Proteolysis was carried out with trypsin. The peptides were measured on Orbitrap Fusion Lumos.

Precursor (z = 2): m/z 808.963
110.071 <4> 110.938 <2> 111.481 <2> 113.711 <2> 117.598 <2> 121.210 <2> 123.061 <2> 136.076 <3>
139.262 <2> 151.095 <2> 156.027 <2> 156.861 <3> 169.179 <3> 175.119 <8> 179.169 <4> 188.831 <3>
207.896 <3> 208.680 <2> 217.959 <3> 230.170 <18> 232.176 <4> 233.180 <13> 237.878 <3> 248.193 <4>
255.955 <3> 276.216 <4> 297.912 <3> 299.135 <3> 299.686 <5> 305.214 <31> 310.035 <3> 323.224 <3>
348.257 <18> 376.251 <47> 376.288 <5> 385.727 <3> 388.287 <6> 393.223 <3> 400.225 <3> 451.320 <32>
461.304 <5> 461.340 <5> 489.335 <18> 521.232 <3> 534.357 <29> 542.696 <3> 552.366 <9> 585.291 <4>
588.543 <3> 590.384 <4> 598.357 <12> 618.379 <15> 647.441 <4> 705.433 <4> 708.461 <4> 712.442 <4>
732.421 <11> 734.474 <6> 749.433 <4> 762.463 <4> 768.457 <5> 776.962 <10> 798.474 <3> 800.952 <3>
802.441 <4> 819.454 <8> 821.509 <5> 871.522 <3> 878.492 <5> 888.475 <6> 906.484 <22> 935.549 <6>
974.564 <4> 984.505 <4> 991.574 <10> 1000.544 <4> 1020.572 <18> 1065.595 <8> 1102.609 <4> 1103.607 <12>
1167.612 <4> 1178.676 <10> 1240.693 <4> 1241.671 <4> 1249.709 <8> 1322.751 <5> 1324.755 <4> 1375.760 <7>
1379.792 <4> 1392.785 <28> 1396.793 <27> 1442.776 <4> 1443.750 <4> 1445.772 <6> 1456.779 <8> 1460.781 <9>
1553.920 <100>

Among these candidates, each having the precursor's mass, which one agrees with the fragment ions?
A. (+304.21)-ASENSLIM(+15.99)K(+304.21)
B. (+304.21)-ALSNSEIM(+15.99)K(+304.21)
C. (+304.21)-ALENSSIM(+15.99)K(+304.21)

Option C: (+304.21)-ALENSSIM(+15.99)K(+304.21).

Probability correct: 99%
Identified fragments:
- y1 +K(+304.21), 451.320
- y2 +M(+15.99), 598.357
- y4 +SI, 798.474
- y8, 1241.671
- b1 +(+304.21)-A, 376.251
- b2 +L, 489.335
- b3 +E, 618.379
- b4 +N, 732.421
- b5 +S, 819.454
- b6 +S, 906.484
- y2-CH4SO, 534.357
- y3-CH4SO, 647.441
- y4-CH4SO, 734.474
- y5-CH4SO, 821.509
- y6-CH4SO, 935.549
- b6-H2O, 888.475
- b8-CH4SO, 1102.609
- a1, 348.257
- a2, 461.340
- a3, 590.384
- a6, 878.492
- p-CH4SO++, 776.962
- tag ion, 305.214